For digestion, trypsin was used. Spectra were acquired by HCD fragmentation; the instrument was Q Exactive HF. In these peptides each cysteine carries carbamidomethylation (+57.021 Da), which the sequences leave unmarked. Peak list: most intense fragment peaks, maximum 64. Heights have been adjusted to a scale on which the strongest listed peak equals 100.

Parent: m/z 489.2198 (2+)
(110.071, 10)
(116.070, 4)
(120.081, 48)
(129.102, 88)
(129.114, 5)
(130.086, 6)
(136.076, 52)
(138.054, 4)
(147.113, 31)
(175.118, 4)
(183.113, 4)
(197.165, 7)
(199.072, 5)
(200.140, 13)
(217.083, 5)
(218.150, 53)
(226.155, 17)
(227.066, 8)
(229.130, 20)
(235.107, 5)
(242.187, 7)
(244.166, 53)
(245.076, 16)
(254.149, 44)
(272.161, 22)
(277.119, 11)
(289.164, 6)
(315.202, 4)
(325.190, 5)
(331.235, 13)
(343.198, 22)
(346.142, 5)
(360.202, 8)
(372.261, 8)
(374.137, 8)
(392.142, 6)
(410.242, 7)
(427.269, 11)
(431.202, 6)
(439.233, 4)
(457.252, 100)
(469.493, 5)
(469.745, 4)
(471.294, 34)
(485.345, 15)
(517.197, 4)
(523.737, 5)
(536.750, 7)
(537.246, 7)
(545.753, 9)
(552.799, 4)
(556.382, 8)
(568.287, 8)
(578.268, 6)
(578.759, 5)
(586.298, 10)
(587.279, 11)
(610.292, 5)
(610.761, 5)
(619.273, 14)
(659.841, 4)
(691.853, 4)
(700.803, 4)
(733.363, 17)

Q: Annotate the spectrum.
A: {"imm F": 120.081, "imm R": 129.114, "y1": 175.118, "a2": 217.083, "b2-H2O": 227.066, "y5(2+)": 229.130, "b2": 245.076, "y3": 289.164, "y4": 360.202, "b3-H2O": 374.137, "b3": 392.142, "y5": 457.252, "y6-H2O": 568.287, "y6": 586.298, "y7": 733.363}

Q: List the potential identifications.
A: EDFEPAGGR
Confidence: 99%
Another precursor seems to contribute: KINAM(ox)YDHTM(ox)YALKPK, 4+, precursor 489.75. Ions: y1 147.113, b2 242.187, y2 244.166, y3 372.261, b4 427.269, y4 485.345, y5 556.382